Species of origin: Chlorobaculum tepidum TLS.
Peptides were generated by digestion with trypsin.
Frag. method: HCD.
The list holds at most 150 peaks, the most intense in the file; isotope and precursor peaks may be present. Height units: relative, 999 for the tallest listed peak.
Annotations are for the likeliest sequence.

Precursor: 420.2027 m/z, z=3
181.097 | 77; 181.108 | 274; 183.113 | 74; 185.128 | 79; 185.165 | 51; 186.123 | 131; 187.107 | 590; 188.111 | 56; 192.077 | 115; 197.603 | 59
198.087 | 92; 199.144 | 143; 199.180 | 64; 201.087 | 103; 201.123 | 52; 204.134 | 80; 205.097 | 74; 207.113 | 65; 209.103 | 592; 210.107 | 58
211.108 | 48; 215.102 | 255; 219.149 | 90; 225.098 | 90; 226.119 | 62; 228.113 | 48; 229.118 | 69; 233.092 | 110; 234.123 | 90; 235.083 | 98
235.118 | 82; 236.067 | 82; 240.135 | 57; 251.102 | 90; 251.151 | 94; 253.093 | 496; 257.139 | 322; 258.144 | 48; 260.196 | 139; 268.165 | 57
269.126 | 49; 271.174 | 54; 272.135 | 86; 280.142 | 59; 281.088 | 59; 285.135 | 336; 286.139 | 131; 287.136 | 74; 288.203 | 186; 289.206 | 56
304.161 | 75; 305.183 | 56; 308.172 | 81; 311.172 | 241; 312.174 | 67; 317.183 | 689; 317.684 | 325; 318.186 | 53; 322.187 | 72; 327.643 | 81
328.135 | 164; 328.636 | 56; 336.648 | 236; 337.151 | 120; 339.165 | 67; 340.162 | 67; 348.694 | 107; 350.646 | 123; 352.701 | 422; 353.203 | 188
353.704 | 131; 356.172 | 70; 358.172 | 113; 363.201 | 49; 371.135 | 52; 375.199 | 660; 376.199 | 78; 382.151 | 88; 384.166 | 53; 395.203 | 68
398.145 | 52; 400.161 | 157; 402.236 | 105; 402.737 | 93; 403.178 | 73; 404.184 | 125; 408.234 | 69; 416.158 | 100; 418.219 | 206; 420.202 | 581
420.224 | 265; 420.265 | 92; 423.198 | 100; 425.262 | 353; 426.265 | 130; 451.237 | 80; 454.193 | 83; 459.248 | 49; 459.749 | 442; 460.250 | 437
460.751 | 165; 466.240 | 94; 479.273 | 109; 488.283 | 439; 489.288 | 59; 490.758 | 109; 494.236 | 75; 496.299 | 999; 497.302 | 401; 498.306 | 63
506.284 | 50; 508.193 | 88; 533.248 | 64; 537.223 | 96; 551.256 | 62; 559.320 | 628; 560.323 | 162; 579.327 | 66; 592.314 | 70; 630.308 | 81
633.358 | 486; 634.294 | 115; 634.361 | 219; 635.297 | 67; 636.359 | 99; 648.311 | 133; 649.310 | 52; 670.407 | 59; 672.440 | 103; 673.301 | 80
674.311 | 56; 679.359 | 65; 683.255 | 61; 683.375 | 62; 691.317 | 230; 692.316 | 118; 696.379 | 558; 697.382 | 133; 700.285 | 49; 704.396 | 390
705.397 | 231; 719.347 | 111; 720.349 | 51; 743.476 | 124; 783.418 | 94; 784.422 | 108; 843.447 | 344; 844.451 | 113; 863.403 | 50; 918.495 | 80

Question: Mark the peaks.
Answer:
- 304.161: y2
- 375.199: y3
- 488.283: y4
- 559.320: y5
- 696.379: y6
- 348.694: y6++
- 843.447: y7
- 490.758: y8++
- 416.158: b3
- 700.285: b5
- 350.646: b5++
- 287.136: y2-NH3
- 358.172: y3-NH3
- 679.359: y6-NH3
- 398.145: b3-H2O
- 251.102: a2
- 420.202: p+++
- 322.187: int HAI
- 356.172: int FHA
- 400.161: int DHF
- 537.223: int DHFH
- 376.199: y3 isotope
- 489.288: y4 isotope
- 560.323: y5 isotope
- 697.382: y6 isotope
- 844.451: y7 isotope

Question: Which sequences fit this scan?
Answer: YDHFHAIAER [99%]

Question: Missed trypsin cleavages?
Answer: None present.

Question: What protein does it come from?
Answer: Transketolase (tkt, Q8KBB9), residues 313 to 322.

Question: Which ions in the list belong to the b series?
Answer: b3 and b5.